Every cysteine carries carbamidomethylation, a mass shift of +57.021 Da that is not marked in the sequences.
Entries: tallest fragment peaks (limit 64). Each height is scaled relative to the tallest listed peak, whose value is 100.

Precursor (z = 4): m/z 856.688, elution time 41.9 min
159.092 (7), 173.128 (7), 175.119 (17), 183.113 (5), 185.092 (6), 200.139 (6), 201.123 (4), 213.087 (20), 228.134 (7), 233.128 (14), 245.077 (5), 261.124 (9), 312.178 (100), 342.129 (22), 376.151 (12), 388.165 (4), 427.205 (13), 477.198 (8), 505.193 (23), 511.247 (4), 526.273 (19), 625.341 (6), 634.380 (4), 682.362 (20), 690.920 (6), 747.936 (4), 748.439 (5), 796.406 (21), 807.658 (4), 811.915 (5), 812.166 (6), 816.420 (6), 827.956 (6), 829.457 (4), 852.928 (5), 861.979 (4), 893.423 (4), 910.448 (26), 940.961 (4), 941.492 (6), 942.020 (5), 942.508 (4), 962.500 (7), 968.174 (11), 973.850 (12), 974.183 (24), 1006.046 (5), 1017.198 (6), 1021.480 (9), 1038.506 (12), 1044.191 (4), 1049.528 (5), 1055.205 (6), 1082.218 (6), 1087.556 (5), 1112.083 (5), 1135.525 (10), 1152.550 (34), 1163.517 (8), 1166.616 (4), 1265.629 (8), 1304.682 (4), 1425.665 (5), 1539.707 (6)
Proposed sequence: YPDEPPTLRFITKVNINCINQNNGVVDHR (99%)
PTMs: only the fixed ones; Formula: C149H235N45O46S; Calculated monoisotopic mass: 3422.7154 Da; Explained intensity: 76%; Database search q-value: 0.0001; Protein match: GEO06356p1 (Uev1A, Q9VRL1); Taxon: Drosophila melanogaster; Neutral mass: 3422.723 Da
Identified fragments:
y1	175.119
PD-CO internal	185.092
NI-CO internal	200.139
PD internal	213.087
NI internal	228.134
a2	233.128
DE internal	245.077
b2	261.124
y2	312.178
PDE internal	342.129
b3	376.151
INC internal	388.165
y3	427.205
a4	477.198
b4	505.193
y9-NH3(2+)	511.247
y4	526.273
y5	625.341
y6	682.362
y7	796.406
b14(2+)	829.457
y8-NH3	893.423
y8	910.448
y24(3+)	941.492
y25(3+)	973.850
y25(3+) isotope	974.183
y9-NH3	1021.480
y9	1038.506
y27(3+)	1055.205
y28(3+)	1087.556
y10-NH3	1135.525
y10	1152.550
y11	1265.629
y12	1425.665
y13	1539.707

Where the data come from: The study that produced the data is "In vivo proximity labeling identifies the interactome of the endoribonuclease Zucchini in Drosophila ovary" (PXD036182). Source organism: Drosophila melanogaster. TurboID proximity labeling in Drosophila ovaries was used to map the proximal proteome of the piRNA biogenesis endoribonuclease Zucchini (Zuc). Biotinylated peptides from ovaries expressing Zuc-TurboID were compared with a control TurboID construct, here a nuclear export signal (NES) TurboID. Conditions of this sample: material: ovary; genotype: transgenic Zucchini-TurboID; treatment: bait: Zucchini-TurboID; extract: streptavidin-enriched biotinylated peptides. Enzyme: trypsin. Spectra were acquired by HCD fragmentation; the instrument was Orbitrap Eclipse.